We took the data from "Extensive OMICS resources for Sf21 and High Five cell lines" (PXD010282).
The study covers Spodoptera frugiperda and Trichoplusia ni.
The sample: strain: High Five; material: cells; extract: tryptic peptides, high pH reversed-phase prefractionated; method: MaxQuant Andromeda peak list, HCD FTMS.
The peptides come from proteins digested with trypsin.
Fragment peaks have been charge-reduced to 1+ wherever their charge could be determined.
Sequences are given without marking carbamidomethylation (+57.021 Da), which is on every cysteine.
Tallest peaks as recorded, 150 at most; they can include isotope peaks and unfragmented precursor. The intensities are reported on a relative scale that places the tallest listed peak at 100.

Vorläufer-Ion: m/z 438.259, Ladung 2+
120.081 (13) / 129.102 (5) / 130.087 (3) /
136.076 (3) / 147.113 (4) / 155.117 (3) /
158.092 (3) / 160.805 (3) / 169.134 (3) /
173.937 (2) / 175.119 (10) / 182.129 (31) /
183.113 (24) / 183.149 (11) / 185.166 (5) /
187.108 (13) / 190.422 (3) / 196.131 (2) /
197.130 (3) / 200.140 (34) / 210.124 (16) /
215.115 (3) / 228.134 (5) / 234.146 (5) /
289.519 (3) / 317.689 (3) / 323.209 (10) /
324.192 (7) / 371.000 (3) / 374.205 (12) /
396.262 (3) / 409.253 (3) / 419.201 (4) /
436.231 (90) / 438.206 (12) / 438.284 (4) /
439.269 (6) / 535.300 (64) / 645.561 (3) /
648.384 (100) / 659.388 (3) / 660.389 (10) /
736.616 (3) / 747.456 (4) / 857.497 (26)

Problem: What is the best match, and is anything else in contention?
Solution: QVLVGFGR, 99%

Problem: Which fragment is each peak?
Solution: F immonium (120.08), y1-NH3 (158.09), y1 (175.12), a2 (200.14), b2-H2O (210.12), y2-NH3 (215.12), b2 (228.13), b3-H2O (323.21), b3-NH3 (324.19), y4-NH3 (419.20), y4 (436.23), y5 (535.30), y6 (648.38), y7 (747.46)

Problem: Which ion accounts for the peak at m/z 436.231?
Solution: m/z 436.231 represents y4, namely the last 4 residues (GFGR), charge 1+.

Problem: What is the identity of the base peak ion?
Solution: The ion observed at m/z 648.384 is y6. It represents the last 6 residues (LVGFGR), charge 1+.